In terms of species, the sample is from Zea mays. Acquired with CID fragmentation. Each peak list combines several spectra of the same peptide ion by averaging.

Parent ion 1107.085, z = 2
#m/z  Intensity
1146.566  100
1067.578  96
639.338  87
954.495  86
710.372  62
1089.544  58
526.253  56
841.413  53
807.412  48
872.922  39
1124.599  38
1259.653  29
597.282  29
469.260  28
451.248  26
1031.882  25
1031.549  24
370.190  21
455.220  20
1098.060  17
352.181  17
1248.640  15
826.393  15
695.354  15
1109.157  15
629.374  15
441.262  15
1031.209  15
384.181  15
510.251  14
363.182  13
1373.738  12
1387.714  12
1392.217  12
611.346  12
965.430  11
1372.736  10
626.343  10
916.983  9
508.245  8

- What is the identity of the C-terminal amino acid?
  Lysine (K)

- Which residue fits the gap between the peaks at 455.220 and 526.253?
  The residue mass of alanine (A) is 71.037, which matches the gap of 71.033.

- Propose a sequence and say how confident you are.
  PTGGAAAIAMLIGPNAPISFESK
Probability correct: 99%

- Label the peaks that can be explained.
  1146.566 [y11] | 1067.578 [b12] | 639.338 [b8] | 954.495 [b11] | 710.372 [b9] | 1089.544 [y10] | 526.253 [b7] | 841.413 [b10] | 807.412 [y7] | 1124.599 [b13] | 1259.653 [y12] | 597.282 [y5] | 455.220 [b6] | 1098.060 [prec-H2O^2] | 384.181 [b5] | 510.251 [y4] | 363.182 [y3] | 1373.738 [y13 iso1] | 611.346 [a8] | 1372.736 [y13] | 508.245 [b7-H2O]

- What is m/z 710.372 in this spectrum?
  m/z 710.372 represents b9, namely the first 9 residues (PTGGAAAIA), charge 1+.

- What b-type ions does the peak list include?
  b5, b6, b7, b8, b9, b10, b11, b12 and b13.

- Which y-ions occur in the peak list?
  y3, y4, y5, y7, y10, y11, y12 and y13.